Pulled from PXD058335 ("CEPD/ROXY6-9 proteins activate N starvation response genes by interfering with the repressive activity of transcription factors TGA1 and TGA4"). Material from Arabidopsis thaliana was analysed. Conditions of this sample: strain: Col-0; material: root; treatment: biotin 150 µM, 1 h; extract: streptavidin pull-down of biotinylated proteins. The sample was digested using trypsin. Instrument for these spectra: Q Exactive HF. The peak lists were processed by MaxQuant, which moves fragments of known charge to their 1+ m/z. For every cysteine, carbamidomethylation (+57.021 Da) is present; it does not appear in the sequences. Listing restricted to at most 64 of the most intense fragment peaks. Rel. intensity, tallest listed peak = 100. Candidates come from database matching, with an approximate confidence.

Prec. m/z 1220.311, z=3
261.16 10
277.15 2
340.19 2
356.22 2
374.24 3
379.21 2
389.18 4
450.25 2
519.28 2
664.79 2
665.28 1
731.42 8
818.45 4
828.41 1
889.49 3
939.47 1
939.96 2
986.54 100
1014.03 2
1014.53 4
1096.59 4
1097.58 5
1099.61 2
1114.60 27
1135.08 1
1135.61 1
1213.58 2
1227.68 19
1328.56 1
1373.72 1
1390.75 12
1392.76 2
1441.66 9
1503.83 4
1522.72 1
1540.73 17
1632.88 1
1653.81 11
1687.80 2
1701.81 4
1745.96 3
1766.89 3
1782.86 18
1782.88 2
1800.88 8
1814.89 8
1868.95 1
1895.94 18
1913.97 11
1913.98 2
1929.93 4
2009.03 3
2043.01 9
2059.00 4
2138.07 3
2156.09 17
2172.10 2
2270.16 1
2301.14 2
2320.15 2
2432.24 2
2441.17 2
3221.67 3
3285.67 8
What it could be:
#1 FLIPLETERPM[+15.9949]ENDLVLELYLQPASPLAAGFR - 99%
PTMs: oxidation on M11; Molecular formula: C168H264N40O49S; Calculated monoisotopic mass: 3657.9117 Da; Bonds covered: 17 of 31; Order not shown by the fragments: F1-L2, P4-R9, P10-D14, P26-A28, G30-R32
Fragment assignments: 986.54 (y10); 1114.60 (y11); 1227.68 (y12); 1895.94 (b16-H2O); 2156.09 (b18); 1390.75 (y13); 1913.97 (b16); 261.16 (b2); 1814.89 (b15); 731.42 (y7); 3285.67 (y29); 1097.58 (y11-NH3); 818.45 (y8); 1096.59 (y11-H2O); 1503.83 (y14); 1701.81 (b14); 1014.53 (b17++ isotope); 889.49 (y9); 2138.07 (b18-H2O); 3221.67 (y29-CH4SO); 2009.03 (b17-H2O); 374.24 (b3); 1745.96 (y16); 379.21 (y3); 356.22 (int LEL); 277.15 (int LY); 2432.24 (b20); 1014.03 (b17++); 340.19 (int PLE); 1099.61 (b9); 450.25 (y4); 1632.88 (y15); 1373.72 (y13-NH3); 1135.08 (b19++)